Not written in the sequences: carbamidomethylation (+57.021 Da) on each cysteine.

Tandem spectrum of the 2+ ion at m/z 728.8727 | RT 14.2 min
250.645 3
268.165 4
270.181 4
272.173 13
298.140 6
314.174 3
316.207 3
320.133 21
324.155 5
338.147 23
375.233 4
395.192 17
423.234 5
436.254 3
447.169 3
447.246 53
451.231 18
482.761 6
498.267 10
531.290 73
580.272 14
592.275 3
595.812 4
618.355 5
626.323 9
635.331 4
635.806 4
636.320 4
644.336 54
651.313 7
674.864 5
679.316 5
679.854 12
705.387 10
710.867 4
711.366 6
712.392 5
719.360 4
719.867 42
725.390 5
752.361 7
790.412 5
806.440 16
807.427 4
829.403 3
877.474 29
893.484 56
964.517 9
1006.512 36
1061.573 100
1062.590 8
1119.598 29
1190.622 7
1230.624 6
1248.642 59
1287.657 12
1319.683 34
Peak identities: 375.233 is y3 +TVR, 618.355 is y6 +SGV, 705.387 is y7 +S, 806.440 is y8 +T, 877.474 is y9 +A, 1006.512 is y10 +E, 1119.598 is y11 +L, 1248.642 is y12 +E, 1319.683 is y13 +A, 338.147 is b3 +HAE, 451.231 is b4 +L, 580.272 is b5 +E, 651.313 is b6 +A, 752.361 is b7 +T, 592.275 is b12²⁺, 1230.624 is y12-H2O, 320.133 is b3-H2O, 423.234 is a4, 719.867 is precursor-H2O²⁺
Leading candidate: HAELEATSSGVTVR
Confidence: secure, 99%
Lower-ranked matches: none in contention
Calculated mass: 1455.7318 Da
Bonds covered: 10 of 13
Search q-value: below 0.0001
Residues whose order the peaks leave open: S9-V11, V13-R14

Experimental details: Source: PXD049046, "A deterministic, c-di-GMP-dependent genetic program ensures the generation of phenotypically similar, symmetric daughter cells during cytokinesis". The sample is from Myxococcus xanthus. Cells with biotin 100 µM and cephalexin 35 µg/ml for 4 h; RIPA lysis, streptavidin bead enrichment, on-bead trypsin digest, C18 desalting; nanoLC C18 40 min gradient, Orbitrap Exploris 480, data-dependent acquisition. The enzyme used for digestion was trypsin. Which instrument and fragmentation? Orbitrap Exploris 480 and HCD.